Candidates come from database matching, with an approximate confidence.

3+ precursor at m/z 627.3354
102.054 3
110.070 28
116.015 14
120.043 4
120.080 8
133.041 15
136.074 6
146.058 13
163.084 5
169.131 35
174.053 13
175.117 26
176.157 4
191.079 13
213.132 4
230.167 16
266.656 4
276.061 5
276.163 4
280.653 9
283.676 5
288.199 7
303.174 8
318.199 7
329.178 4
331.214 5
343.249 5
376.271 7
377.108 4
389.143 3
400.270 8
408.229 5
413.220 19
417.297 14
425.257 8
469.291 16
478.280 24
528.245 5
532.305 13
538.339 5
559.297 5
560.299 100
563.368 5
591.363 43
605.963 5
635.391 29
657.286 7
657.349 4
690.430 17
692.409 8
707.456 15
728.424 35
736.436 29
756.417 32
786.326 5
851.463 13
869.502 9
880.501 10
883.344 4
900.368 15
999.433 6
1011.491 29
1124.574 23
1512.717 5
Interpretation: [+229.1629]-LGC[+57.0215]PVLC[+57.0215]DTPLHIR
Confidence: 99%
Competing matches: none
Mods: a TMT 6/10/11-plex tag on the N-terminus, carbamidomethylation on C3 and carbamidomethylation on C7
Formula: C79[13C]4H139N22[15N]O22S2
Theoretical neutral mass: 1879.0011 Da
Intensity explained: 54%
Bond coverage: 13 of 13
Organism: Nematostella vectensis
Observed mass: 1878.984 Da
Order taken from the database: none
What each peak is: imm H (110.070) | imm C(cam) (133.041) | y1 (175.117) | y3(2+) (213.132) | whole tag (230.167) | internal-C[+57.0215]D (276.061) | y2 (288.199) | y5(2+) (318.199) | b1 (343.249) | internal-C[+57.0215]DT (377.108) | internal-LC[+57.0215]D (389.143) | b2 (400.270) | y3-NH3 (408.229) | y3 (425.257) | a3 (532.305) | y4 (538.339) | b3 (560.299) | y5 (635.391) | b4 (657.349) | a5 (728.424) | y6 (736.436) | b5 (756.417) | y7 (851.463) | b6 (869.502) | y8 (1011.491) | y9 (1124.574)

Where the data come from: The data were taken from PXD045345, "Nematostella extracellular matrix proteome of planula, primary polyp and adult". The sample comes from Nematostella vectensis. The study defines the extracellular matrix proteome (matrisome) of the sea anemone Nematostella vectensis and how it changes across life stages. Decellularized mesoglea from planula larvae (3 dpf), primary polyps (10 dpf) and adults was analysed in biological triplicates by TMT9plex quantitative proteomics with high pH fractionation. The enzyme used for digestion was trypsin. Spectra from Q Exactive.